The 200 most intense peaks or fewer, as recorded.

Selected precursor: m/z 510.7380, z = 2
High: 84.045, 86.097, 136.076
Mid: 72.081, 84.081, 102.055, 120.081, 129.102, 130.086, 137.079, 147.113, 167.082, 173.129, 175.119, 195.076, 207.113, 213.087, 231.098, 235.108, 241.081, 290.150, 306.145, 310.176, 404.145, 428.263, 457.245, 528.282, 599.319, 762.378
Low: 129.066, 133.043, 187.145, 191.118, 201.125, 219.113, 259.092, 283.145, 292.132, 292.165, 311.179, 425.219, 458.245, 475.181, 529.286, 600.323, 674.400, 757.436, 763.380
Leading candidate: EEYAAFYK
Certainty: near certain
Error: +1.4 ppm
Intensity explained: 79%
Source protein: Heat shock protein 83-1 (LMXM_32_0312, E9B3L2)
Species: Leishmania mexicana
Fragment matches: 136.08 = imm(Y) | 84.05 = imm(E-H2O) | 310.18 = y2 | 120.08 = imm(F) | 129.10 = y1-H2O | 147.11 = y1 | 84.08 = imm(K-NH3) | 231.10 = a2 | 102.06 = a1 | 599.32 = y5 | 130.09 = y1-NH3 | 528.28 = y4 | 457.25 = y3 | 404.15 = b3-H2O | 306.15 = int. YAA | 241.08 = b2-H2O | 235.11 = int. YA | 137.08 = imm(Y) 13C | 290.15 = int. AAF | 207.11 = int. YA-CO | 762.38 = y6 | 191.12 = int. AF-CO | 311.18 = y2 13C | 600.32 = y5 13C | 219.11 = int. AF | 529.29 = y4 13C | 259.09 = b2 | 458.25 = y3 13C | 763.38 = y6 13C | 475.18 = b4-H2O | 292.17 = y2-H2O

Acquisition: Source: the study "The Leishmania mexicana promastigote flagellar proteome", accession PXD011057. The biological source of the sample is Leishmania mexicana MHOM/GT/2001/U1103. Calcium shock and shearing, sucrose gradient centrifugation, 1% octylglucoside soluble/insoluble split; SDS-PAGE lanes cut into eight gel slices, TCEP/iodoacetamide, PNGase F deglycosylation, trypsin digestion, C18 desalting; Ultimate 3000 RSLCnano coupled to Q Exactive Orbitrap. Sample details: run type: fraction series; time: promastigote stage; material: deflagellated cell bodies; extract: detergent-soluble (1% octylglucoside supernatant); fraction: gel slice 3. Protein digestion was performed with trypsin. The mass spectrometer was Q Exactive.